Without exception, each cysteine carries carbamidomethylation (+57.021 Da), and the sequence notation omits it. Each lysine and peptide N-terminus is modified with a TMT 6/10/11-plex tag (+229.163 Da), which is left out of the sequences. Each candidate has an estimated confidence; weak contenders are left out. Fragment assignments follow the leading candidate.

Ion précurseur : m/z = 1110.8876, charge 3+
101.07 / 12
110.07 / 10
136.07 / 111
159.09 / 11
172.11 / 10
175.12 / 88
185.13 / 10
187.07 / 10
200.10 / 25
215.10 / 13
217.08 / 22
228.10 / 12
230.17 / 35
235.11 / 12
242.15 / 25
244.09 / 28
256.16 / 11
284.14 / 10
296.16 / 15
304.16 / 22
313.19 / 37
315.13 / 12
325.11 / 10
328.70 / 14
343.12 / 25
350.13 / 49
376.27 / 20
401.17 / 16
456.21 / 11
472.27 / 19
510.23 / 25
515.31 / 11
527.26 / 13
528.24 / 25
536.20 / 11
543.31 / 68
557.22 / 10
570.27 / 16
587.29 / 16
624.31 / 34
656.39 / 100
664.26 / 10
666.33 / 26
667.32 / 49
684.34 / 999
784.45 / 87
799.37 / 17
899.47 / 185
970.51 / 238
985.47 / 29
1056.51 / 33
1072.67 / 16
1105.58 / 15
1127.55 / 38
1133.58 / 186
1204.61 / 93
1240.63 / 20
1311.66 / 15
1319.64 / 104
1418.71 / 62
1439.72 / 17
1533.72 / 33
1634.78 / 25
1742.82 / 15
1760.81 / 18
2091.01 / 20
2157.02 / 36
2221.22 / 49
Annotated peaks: 101.07 -> imm. Q | 136.07 -> imm. Y | 159.09 -> imm. W | 172.11 -> int QA-CO | 175.12 -> y1 | 185.13 -> int AL | 187.07 -> int DA | 200.10 -> int QA | 215.10 -> int DV | 217.08 -> int DT | 230.17 -> whole tag | 235.11 -> int AY | 242.15 -> int LQ | 244.09 -> int QD | 256.16 -> int ALA | 284.14 -> int PW | 304.16 -> y2 | 313.19 -> int ALQ | 315.13 -> int QDA | 350.13 -> int DAY | 401.17 -> int ADVD | 472.27 -> b2 | 510.23 -> int PPWE | 515.31 -> a3 | 543.31 -> b3 | 570.27 -> y4-NH3 | 587.29 -> y4 | 656.39 -> b4 | 666.33 -> y5-H2O | 667.32 -> y5-NH3 | 684.34 -> y5 | 784.45 -> b5 | 799.37 -> y6 | 899.47 -> b6 | 970.51 -> b7 | 985.47 -> y8 | 1056.51 -> y9 | 1105.58 -> a8 | 1127.55 -> y10 | 1133.58 -> b8 | 1204.61 -> b9 | 1240.63 -> y11 | 1311.66 -> y12 | 1319.64 -> b10 | 1418.71 -> b11 | 1439.72 -> y13 | 1533.72 -> b12 | 1634.78 -> b13 | 1760.81 -> b15-H2O | 2091.01 -> b18
Proposed sequence: QNALQDAYADVDTGSIQALAASVDPPWER
Confidence: 99%
Lower-ranked matches: n/a
Elemental formula: C142[13C]4H225N38[15N]O50
Monoisotopic mass: 3329.6367 Da
Mass error: +1.3 ppm
Protein: Dystrophin (NEMVEDRAFT_v1g105253, A7S5C8)
Location: 289-317
Species: Nematostella vectensis

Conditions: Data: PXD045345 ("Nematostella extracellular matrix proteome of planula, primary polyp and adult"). The sample was prepared from Nematostella vectensis. Conditions of this sample: material: decellularized mesoglea (extracellular matrix). The peptides come from proteins digested with trypsin. For these measurements the instrument was Q Exactive.